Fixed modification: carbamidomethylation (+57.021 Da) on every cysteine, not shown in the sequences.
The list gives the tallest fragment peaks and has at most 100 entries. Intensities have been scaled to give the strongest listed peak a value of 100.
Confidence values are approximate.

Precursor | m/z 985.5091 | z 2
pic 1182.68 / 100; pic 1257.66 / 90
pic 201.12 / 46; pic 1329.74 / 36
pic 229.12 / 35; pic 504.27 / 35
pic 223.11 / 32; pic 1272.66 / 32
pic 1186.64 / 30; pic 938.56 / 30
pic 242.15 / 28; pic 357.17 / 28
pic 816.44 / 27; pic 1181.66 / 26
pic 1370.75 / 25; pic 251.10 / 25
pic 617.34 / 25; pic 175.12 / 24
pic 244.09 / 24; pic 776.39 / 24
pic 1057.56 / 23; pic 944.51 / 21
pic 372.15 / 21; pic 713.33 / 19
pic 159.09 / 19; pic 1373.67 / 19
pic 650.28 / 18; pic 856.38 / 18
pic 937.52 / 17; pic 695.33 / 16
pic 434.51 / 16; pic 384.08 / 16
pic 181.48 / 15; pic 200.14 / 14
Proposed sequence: DLQDQIAELQAQIDELK - 99%
Modified residues: none; Elemental formula: C84H140N22O32; Precursor mass error: +1.6 ppm; Cleavages seen: 9 of 16; Organism: Homo sapiens; Observed mass: 1969.004 Da
Fragment ions:
1257.66,y11+
201.12,a2+
229.12,b2+
504.27,y4+
1186.64,y10+
357.17,b3+
816.44,y7+
1370.75,y12+
617.34,y5+
944.51,y8+
372.15,internal-QDQ
695.33,b6-H2O+

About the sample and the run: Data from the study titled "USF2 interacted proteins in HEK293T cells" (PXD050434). Source organism: Homo sapiens. Recorded for this sample: strain: HEK293T; material: cells; genotype: overexpression of GFP-USF2; treatment: GFP-Trap pull-down (bait GFP-USF2); extract: GFP-Trap eluate. The proteins underwent trypsin digestion. Instrument: Orbitrap Exploris 240 (fragmentation by HCD).